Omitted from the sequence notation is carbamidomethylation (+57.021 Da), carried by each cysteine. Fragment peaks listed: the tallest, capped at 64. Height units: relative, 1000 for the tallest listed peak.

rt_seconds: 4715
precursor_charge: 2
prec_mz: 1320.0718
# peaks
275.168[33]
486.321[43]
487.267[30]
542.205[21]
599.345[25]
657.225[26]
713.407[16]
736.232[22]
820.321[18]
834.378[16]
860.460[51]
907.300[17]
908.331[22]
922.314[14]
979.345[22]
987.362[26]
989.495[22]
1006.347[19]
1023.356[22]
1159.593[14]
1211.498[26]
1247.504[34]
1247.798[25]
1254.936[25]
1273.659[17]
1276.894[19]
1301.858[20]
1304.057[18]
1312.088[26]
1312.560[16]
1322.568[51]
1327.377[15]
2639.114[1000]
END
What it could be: {"CTANCEWTPDMNGIEFNLPNQK": 0.90}
Modified residues: only the fixed ones; Chemical formula: C111H167N31O38S3; Calculated mass: 2638.1250 Da; Error: +1.5 ppm; Matched intensity: 70%; Cleavages seen: 9 of 21; Residues whose order the peaks leave open: C1-E6, P9-M11, G13-I14, F16-N17, L18-N20, Q21-K22
Interpreted peaks: 275.168 is y2; 599.345 is y5; 860.460 is y7; 989.495 is y8; 1159.593 is y10; 1273.659 is y11; 736.232 is b6; 922.314 is b7; 1023.356 is b8; 1006.347 is b8-NH3; 2639.114 is precursor

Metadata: Protein digestion was performed with trypsin. Instrument of acquisition: timsTOF Pro.